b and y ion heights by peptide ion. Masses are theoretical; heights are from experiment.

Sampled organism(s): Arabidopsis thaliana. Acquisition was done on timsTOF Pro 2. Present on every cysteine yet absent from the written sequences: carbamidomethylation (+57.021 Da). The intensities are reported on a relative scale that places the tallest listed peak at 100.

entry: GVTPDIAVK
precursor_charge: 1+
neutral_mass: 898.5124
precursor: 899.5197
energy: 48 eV
m_z: [842.498, 642.382, 654.346, 470.225, 753.414, 743.430, 545.329, 583.309, 430.302]
abundance: [100, 70, 42, 42, 37, 35, 21, 9, 8]
label: ["y8", "y6", "b7", "b5", "b8", "y7", "y5", "b6", "y4"]

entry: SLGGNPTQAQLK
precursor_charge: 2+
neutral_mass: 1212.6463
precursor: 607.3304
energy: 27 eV
m_z: [1013.537, 587.351, 459.293, 785.452, 1067.548, 429.209, 899.495, 954.464]
abundance: [100, 70, 49, 48, 47, 41, 38, 33]
label: ["y10", "y5", "y4", "y7", "b11", "b5", "y8", "b10"]

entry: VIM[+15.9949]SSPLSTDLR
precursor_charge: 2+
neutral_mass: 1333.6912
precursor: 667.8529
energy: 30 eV
m_z: [360.195, 591.310, 801.446, 504.278, 704.394, 888.479, 534.259, 975.511, 1122.546, 932.476]
abundance: [100, 100, 90, 83, 83, 82, 53, 43, 40, 10]
label: ["b3", "y5", "y7", "y4", "y6", "y8", "b5", "y9", "y10", "b9"]

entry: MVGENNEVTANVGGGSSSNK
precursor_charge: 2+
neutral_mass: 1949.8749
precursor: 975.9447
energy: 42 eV
m_z: [1078.512, 693.316, 1429.638, 873.377, 974.425, 645.266, 1306.623, 906.428, 636.295, 977.465, 774.309, 1177.581, 579.273, 792.385, 1045.462, 1420.666, 1534.709, 1258.573]
abundance: [100, 65, 51, 50, 48, 46, 46, 43, 43, 38, 35, 35, 34, 32, 28, 18, 12, 10]
label: ["y12", "y8", "b15", "b8", "b9", "b6", "y14", "y10", "y7", "y11", "b7", "y13", "y6", "y9", "b10", "y15", "y16", "b12"]

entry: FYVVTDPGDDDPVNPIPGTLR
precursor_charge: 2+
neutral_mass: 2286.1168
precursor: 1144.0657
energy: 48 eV
m_z: [753.462, 410.207, 543.325, 311.139, 509.276, 867.505, 446.272, 1224.505, 879.425, 1420.627, 822.403, 1109.479, 1178.653, 725.350, 1293.680, 1562.781]
abundance: [100, 88, 80, 79, 76, 74, 65, 61, 58, 46, 45, 45, 40, 30, 13, 7]
label: ["y7", "b3", "y5", "b2", "b4", "y8", "y4", "b11", "b8", "b13", "b7", "b10", "y11", "b6", "y12", "y15"]